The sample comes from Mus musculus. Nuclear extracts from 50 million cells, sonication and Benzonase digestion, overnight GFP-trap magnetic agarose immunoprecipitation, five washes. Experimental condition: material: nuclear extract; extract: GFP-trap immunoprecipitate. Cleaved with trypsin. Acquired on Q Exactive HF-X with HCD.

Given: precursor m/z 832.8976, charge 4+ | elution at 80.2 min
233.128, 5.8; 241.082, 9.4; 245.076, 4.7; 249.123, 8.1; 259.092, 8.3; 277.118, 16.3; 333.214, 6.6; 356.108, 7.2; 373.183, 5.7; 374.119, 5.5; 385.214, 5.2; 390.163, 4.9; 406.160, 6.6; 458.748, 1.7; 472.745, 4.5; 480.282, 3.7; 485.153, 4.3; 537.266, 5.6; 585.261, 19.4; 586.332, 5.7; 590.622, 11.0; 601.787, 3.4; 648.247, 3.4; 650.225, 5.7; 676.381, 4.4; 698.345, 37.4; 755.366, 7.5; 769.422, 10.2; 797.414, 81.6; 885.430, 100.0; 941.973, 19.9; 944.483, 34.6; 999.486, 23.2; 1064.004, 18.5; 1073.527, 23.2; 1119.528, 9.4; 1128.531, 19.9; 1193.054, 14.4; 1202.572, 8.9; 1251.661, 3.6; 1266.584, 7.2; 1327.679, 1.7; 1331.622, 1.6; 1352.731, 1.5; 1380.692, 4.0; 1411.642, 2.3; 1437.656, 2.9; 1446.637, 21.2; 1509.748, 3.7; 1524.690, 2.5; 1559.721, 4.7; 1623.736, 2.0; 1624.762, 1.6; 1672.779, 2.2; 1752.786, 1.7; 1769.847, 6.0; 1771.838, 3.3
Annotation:
  333.214 y3 +SVK
  480.282 y4 +F
  1251.661 y10
  1380.692 y11 +E
  1509.748 y12 +E
  755.366 y12^2+
  1769.847 y14 +PY
  885.430 y14^2+
  590.622 y14^3+
  941.973 y15^2+ +L
  999.486 y16^2+ +D
  1064.004 y17^2+ +E
  1128.531 y18^2+ +E
  1193.054 y19^2+ +E
  1266.584 y20^2+ +F
  373.183 b3 +SER
  585.261 b5 +PD
  698.345 b6 +L
  797.414 b7 +V
  944.483 b8 +F
  472.745 b8^2+
  1073.527 b9 +E
  537.266 b9^2+
  1202.572 b10 +E
  601.787 b10^2+
  1331.622 b11 +E
  1446.637 b12 +D
  1559.721 b13 +L
  1119.528 y18-H2O^2+
  769.422 a7
  241.082 int. EE-H2O
  245.076 int. ED
  249.123 int. FE-CO
  259.092 int. EE
  277.118 int. FE
  356.108 int. EED-H2O
  374.119 int. EED
  390.163 int. PYE
  406.160 int. FEE
  648.247 int. PYEEE
Suggested sequence: SERPDLVFEEEDLPYEEEIMRNQFSVK (prob. 99%)
PTMs: none | Calculated mass: 3327.5605 Da | Intensity explained: 92% | Protein match: Pre-mRNA-splicing factor SYF1 (Xab2, Q9DCD2) | Protein positions: 10-36 | Protein's organism: Mus musculus | Neutral mass: 3327.561 Da | Residues the ladder does not order: S1-R3, P4-D5, P14-Y15, E18-Q23, S25-K27